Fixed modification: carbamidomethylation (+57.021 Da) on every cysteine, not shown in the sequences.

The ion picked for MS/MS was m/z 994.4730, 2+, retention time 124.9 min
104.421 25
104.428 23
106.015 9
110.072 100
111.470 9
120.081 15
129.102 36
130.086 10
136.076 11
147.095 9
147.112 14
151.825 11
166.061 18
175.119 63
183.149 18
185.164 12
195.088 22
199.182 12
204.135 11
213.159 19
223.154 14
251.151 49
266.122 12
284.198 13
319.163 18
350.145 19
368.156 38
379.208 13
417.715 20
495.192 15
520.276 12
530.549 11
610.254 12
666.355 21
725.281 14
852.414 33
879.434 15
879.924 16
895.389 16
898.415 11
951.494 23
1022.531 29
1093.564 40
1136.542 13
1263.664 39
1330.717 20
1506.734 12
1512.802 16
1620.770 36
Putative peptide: TEHGGQDGIAAVGEAGLSYR (0.99)
Elemental formula: C83H130N26O31
Precursor mass error: -4.1 ppm
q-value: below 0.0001
Taxon: Bordetella bronchiseptica
Measured neutral mass: 1986.931 Da
Residues whose order the peaks leave open: T1-E2, G8-I9, G13-E14, A15-Y19
Fragment ions: 175.119 [y1] | 666.355 [y6] | 852.414 [y8] | 951.494 [y9] | 1022.531 [y10] | 1093.564 [y11] | 1263.664 [y13] | 1506.734 [y15] | 1620.770 [y17] | 879.434 [y18^2] | 368.156 [b3] | 610.254 [b6] | 725.281 [b7] | 895.389 [b9] | 1136.542 [b12] | 350.145 [b3-18] | 898.415 [b19-18^2] | 195.088 [HG internal] | 110.072 [immonium H] | 136.076 [immonium Y]

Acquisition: Material from Bordetella bronchiseptica was analysed. Enzymatic digestion was performed using trypsin. The instrument in this experiment was Q Exactive.